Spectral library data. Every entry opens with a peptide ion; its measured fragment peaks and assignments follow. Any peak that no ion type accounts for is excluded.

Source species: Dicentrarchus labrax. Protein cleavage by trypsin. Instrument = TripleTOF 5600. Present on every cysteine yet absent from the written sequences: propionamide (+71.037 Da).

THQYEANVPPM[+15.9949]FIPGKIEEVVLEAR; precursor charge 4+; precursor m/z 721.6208
175.120;32 = y1
239.115;112 = b2
246.157;208 = y2
328.186;48 = internal EVV
342.151;64 = internal PPM[+15.9949]
392.164;80 = internal PM[+15.9949]F
488.289;80 = y4
587.341;155 = y5
659.278;117 = b5
670.384;116 = y12^2
686.427;140 = y6
730.322;158 = b6
815.466;238 = y7
844.357;356 = b7
922.501;110 = y16^2
922.995;160 = y16^2 iso1
926.412;47 = b8-NH3
943.428;603 = b8
1023.462;48 = b9-NH3
1057.584;175 = y9
1339.741;525 = y12
1877.068;220 = y17-CH4SO
1941.057;1000 = y17
Chance of being right: 99%

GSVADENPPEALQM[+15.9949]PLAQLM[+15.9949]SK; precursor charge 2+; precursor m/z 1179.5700
227.103;30 = internal PE
235.074;44 = internal M[+15.9949]S
315.165;146 = b4
324.155;118 = internal PPE
359.118;112 = internal DEN
381.183;292 = y3
412.179;146 = b5-H2O
430.265;118 = y4-CH4SO
494.262;263 = y4
541.222;175 = b6-H2O
559.234;146 = b6
605.304;102 = y5-NH3
622.315;292 = y5
629.361;131 = y6-CH4SO
636.335;234 = internal PPEALQ
655.275;313 = b7-H2O
656.263;140 = b7-NH3
673.273;260 = b7
693.362;307 = y6
753.316;141 = b8-NH3
770.335;182 = b8
839.498;234 = y8-CH4SO
903.492;1000 = y8
1050.533;468 = y9
1067.448;165 = b11
1114.585;132 = y10-CH4SO
1161.575;118 = y10-NH3
1171.059;28 = p-NH3^2
1291.667;293 = y11
1308.583;102 = b13
1438.630;73 = b14-NH3
1455.638;234 = b14
1474.727;29 = y13-NH3
1667.878;73 = y15-H2O
1685.871;640 = y15
Chance of being right: 99%